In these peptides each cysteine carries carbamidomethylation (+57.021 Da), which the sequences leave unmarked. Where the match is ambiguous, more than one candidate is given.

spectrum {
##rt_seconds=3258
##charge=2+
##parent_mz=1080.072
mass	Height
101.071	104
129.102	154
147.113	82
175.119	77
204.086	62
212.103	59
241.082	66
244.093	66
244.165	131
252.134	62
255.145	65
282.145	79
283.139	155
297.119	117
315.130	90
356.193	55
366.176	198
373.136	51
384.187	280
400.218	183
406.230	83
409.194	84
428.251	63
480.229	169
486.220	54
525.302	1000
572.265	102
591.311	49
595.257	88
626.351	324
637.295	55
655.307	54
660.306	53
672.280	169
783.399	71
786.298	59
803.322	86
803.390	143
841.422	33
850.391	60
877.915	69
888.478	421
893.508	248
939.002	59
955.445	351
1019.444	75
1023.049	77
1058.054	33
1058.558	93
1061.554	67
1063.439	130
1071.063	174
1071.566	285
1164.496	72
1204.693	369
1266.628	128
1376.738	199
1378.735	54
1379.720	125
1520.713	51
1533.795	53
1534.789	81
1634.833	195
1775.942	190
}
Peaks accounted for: y1 +K (147.113) | y2 +P (244.165) | y4 +PS (428.251) | y5 +P (525.302) | y6 +T (626.351) | y9 +PAV (893.508) | y12 +PTL (1204.693) | y14 +GD (1376.738) | y18 (1775.942) | y18^2 (888.478) | y19^2 +T (939.002) | y21^2 +PA (1023.049) | b3 +GGP (212.103) | b4 +A (283.139) | b5 +T (384.187) | b8 +PSS (655.307) | b9 +K (783.399) | b11 +GD (955.445) | b14 +PTL (1266.628) | b17 +PAV (1533.795) | b18 +T (1634.833) | y1-H2O (129.102) | b5-H2O (366.176) | b8-H2O (637.295) | a4 (255.145) | a5 (356.193) | parent-H2O^2 (1071.063) | int. PPS (282.145) | int. PSSK (400.218) | int. PSSKGD (572.265) | parent-H2O^2 13C (1071.566) | b17 13C (1534.789)
Interpretation: GGPATPSSKGDPTLPAVTPPSPK (near certain, 99%)
Modifications: none | Share of listed intensity explained: 70% | Cleavages seen: 13 of 22 | Organism: Homo sapiens | Observed mass: 2158.129 Da

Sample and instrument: The sample originates from Homo sapiens. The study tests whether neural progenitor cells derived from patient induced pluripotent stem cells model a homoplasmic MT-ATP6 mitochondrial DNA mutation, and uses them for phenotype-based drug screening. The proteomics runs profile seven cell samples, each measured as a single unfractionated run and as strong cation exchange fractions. Cleavage enzyme: trypsin. These are HCD spectra.